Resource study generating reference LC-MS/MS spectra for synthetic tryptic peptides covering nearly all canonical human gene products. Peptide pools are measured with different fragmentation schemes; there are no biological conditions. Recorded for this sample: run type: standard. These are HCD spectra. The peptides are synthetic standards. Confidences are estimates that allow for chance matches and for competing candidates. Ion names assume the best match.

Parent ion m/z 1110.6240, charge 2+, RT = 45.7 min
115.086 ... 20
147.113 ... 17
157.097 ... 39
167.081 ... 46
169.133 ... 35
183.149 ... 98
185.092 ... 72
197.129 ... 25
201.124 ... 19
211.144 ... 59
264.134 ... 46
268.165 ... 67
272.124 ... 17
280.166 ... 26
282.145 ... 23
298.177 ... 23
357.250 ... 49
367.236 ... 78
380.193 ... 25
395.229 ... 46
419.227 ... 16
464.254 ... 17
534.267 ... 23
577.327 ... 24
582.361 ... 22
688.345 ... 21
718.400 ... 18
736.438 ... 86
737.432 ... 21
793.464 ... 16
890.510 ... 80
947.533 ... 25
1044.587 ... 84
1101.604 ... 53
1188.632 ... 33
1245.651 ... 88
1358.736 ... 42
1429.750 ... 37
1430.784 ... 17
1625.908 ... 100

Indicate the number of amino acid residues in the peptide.
24 amino acid residues.

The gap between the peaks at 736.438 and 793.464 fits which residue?
Difference 57.026, in line with glycine (G) (residue mass 57.021).

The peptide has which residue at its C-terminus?
That is lysine (K).

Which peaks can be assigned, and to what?
147.113,y1
157.097,int(SP-CO)
167.081,int(SP-H2O)
169.133,int(PV-CO)
183.149,int(PL-CO)
185.092,int(SP)
197.129,int(PV)
201.124,b2
211.144,int(PL)
264.134,int(PSP-H2O)
268.165,int(PVA)
272.124,int(SPS)
280.166,b3-H2O
282.145,int(PSP)
298.177,b3
357.250,y3
380.193,int(PGPQ)
395.229,int(PSPL)
464.254,b5-H2O
534.267,int(PGPGPQ)
582.361,y5
736.438,y7
793.464,y8
890.510,y9
947.533,y10
1044.587,y11
1101.604,y12
1188.632,y13
1245.651,y14
1358.736,y15
1625.908,y18

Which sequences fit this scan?
- LSPSPLPVALGSGPGPGPGPQPLK - near certain, 99%

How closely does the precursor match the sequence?
Expected m/z 1110.6230; deviation +0.9 ppm.